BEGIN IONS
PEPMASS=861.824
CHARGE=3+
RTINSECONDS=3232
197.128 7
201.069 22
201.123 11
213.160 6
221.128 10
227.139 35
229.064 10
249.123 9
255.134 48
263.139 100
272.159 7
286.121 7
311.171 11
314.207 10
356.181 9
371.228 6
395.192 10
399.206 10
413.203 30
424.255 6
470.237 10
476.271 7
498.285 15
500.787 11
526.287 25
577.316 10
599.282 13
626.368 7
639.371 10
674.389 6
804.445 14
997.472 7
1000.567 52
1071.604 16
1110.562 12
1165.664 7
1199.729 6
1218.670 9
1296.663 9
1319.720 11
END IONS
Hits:
  [+26.0157]-VETGILKPGMLVTFAPVNLTTEVK	0.90
PTMs: an acetaldehyde adduct on the N-terminus; Explained intensity: 65%; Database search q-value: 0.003; Residues the ladder does not order: V1-E2, K7-L11, P16-V17, N18-L19, T21-K24
Assignments: 197.128 [internal PV] | 201.123 [internal VT] | 213.160 [internal LV] | 221.128 [internal TF-CO] | 227.139 [a2+] | 249.123 [internal TF] | 255.134 [b2+] | 272.159 [internal TGI] | 286.121 [internal PGM] | 311.171 [internal PVN] | 314.207 [internal LVT] | 356.181 [b3+] | 395.192 [b4-H2O+] | 399.206 [internal PGML] | 413.203 [b4+] | 424.255 [internal PVNL] | 476.271 [y4+] | 500.787 [y9++] | 526.287 [b5+] | 577.316 [y5+] | 639.371 [b6+] | 674.389 [b13-H2O++] | 804.445 [y7+] | 1000.567 [y9+] | 1071.604 [y10+] | 1165.664 [b11+] | 1218.670 [y11+] | 1319.720 [y12+]

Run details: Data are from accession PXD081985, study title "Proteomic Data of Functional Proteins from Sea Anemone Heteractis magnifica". Conditions of this sample: organism: Heteractis magnifica; material: tentacle tissue. Enzyme: trypsin. MS/MS on Q Exactive, fragmentation by HCD.